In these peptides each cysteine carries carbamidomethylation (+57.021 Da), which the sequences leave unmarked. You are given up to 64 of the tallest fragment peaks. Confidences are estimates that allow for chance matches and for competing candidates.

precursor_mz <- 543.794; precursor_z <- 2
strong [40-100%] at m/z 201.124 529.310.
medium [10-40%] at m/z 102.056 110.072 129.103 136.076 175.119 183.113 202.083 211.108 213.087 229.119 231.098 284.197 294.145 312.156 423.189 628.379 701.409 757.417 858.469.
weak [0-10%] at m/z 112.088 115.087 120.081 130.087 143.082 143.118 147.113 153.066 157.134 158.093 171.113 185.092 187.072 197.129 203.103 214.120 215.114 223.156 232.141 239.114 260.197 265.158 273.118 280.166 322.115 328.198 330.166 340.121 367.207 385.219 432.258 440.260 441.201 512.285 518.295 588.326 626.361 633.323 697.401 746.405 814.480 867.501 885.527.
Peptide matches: {"EVTEVPSLGR": 0.99}
Intensity explained: 56% | Bond coverage: 7 of 9 | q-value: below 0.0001 | Protein's organism: Neurospora crassa | Stretches of unproven order: E1-V2, S7-L8
Annotated peaks: 175.119 is y1 | 232.141 is y2 | 432.258 is y4 | 529.310 is y5 | 265.158 is y5^2+ | 628.379 is y6 | 757.417 is y7 | 858.469 is y8 | 229.119 is b2 | 330.166 is b3 | 158.093 is y1-NH3 | 215.114 is y2-NH3 | 328.198 is y3-NH3 | 512.285 is y5-NH3 | 211.108 is b2-H2O | 312.156 is b3-H2O | 441.201 is b4-H2O | 102.056 is a1 | 201.124 is a2 | 143.118 is int. LG-CO | 171.113 is int. LG | 185.092 is int. PS | 197.129 is int. VP | 203.103 is int. TE-CO | 213.087 is int. TE-H2O | 231.098 is int. TE | 112.088 is imm(R-NH3)

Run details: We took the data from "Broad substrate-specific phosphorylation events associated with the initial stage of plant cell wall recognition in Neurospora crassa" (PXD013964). The sample was taken from Neurospora crassa. Recorded for this sample: strain: FGSC 2489; genotype: wild type; medium: Vogel's salts, pre-grown on 2% sucrose; treatment: D-galacturonic acid + L-rhamnose; dose: 1 mM each; time: 2 minute. The proteins had been digested by trypsin. The measurements were made on Q Exactive.